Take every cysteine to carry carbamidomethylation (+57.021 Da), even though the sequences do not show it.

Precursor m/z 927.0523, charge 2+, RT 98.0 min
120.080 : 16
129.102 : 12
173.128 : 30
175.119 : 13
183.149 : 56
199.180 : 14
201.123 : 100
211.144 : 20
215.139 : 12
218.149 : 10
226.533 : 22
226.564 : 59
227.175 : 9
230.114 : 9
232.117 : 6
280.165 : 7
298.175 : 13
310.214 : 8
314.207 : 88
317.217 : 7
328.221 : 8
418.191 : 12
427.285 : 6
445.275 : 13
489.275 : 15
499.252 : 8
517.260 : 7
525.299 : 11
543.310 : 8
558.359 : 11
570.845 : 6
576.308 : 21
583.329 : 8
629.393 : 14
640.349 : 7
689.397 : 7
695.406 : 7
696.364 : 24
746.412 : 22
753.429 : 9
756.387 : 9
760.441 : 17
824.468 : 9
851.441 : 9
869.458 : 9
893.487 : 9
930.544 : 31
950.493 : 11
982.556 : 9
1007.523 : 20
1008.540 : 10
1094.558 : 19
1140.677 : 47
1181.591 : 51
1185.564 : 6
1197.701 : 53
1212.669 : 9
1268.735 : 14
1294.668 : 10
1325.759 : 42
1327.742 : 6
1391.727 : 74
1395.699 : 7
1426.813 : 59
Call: TVLITGAGPIGLMAIQVAK
Probability correct: 99%
Close rivals: nothing close
Modifications: none | Molecular formula: C84H149N21O23S | Theoretical neutral mass: 1852.0856 Da | Precursor error: +2.4 ppm | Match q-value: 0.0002 | From protein: Theronine dehydrogenase-like Zn-dependent dehydrogenase (Ferpe_1637, H9UDV2) | Residues: 178-196 | Precursor neutral mass: 1852.090 Da | Residues the ladder does not order: T1-V2, P9-I10, G11-L12, A18-K19
Interpreted peaks: 201.123 b2 | 314.207 b3 | 1426.813 y15 | 183.149 internal PI-CO | 1197.701 y12 | 1140.677 y11 | 1325.759 y14 | 930.544 y9 | 173.128 a2 | 211.144 internal PI | 760.441 y7 | 629.393 y6 | 199.180 internal LI-CO | 1268.735 y13 | 445.275 y4 | 129.102 y1-H2O | 215.139 internal IT | 558.359 y5 | 218.149 y2 | 230.114 internal TGA | 227.175 internal LI | 583.329 internal PIGLMA | 328.221 internal LIT | 310.214 internal LIT-H2O | 317.217 y3 | 695.406 b8-H2O | 570.845 y11++ | 427.285 b4

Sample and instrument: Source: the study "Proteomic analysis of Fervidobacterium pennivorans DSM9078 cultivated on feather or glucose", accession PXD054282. Organism: Fervidobacterium pennivorans DSM 9078. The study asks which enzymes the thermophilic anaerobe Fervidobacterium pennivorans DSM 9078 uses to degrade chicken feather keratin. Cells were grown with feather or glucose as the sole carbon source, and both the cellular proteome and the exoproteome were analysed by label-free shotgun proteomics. Experimental condition: strain: DSM 9078; genome: CP003260. Protease used: trypsin. Instrument: Orbitrap Exploris 480.